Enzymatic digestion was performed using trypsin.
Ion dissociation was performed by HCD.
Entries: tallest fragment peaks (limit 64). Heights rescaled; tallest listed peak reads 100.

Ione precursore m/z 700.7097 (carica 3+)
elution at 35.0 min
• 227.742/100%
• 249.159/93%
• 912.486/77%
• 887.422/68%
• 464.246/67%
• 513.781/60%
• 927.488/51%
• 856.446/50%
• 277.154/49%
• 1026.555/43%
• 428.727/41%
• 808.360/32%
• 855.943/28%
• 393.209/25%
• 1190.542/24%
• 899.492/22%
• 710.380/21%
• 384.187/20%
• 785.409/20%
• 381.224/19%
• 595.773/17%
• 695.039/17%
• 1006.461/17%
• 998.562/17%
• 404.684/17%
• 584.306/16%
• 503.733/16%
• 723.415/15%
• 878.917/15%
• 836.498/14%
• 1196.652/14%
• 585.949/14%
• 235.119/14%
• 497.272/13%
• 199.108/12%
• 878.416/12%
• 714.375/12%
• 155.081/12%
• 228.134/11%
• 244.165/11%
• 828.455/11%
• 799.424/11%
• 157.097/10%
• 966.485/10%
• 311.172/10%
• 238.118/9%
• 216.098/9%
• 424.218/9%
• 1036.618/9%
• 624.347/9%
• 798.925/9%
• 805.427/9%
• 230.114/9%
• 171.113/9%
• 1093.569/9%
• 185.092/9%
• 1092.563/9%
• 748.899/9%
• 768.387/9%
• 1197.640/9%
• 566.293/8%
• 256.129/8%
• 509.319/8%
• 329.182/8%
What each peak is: 249.159 -> a2; 277.154 -> b2; 311.172 -> INT-H2O internal; 329.182 -> INT internal; 381.224 -> y3; 509.319 -> y4; 624.347 -> y5; 695.039 -> precursor-NH3+++; 723.415 -> y6; 798.925 -> y14++; 799.424 -> y14++ M+1; 836.498 -> y7; 855.943 -> y15++; 856.446 -> y15++ M+1; 912.486 -> y16++; 1036.618 -> y9; 1196.652 -> y10
Plausible peptides:
1. YIINTADIC[+57.0215]TVIVDKPHK (prob. 0.99)
Modifications: carbamidomethylation on C9
Order not fixed by the main ion series: Y1-I2, T5-I8, T10-V11, P16-K18